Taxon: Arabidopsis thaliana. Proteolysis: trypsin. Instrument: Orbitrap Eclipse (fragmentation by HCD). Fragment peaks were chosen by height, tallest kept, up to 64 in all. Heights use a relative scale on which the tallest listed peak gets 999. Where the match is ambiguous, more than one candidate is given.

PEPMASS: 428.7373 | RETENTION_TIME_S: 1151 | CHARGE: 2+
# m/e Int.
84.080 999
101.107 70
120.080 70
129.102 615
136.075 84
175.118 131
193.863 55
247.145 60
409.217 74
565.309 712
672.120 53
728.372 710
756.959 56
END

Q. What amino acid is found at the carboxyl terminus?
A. Arginine, symbol R.

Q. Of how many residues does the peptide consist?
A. Its length is 7 residues.

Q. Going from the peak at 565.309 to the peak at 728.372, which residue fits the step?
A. The step is 163.063; tyrosine (Y) has residue mass 163.063 and matches it.

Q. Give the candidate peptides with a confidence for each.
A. KYGVFSR
Chance of being right: 99%

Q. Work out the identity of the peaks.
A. 175.12 -> y1, 409.22 -> y3, 565.31 -> y5, 728.37 -> y6, 101.11 -> a1, 247.15 -> internal VF, 84.08 -> Imm-K-NH3, 120.08 -> Imm-F, 136.08 -> Imm-Y

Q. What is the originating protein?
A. Tripeptidyl-peptidase 2 (TPP2, F4JVN6), residues 340 to 346 (not unique: other genes encoding it, 3).

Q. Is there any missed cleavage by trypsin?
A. The number of missed sites is 1: after K1.

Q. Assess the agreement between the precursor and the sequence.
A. The calculated m/z comes out at 428.7374, for an error of -0.3 ppm.

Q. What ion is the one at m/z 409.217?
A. What appears at m/z 409.217 is y3, namely the last 3 residues (FSR), charge 1+.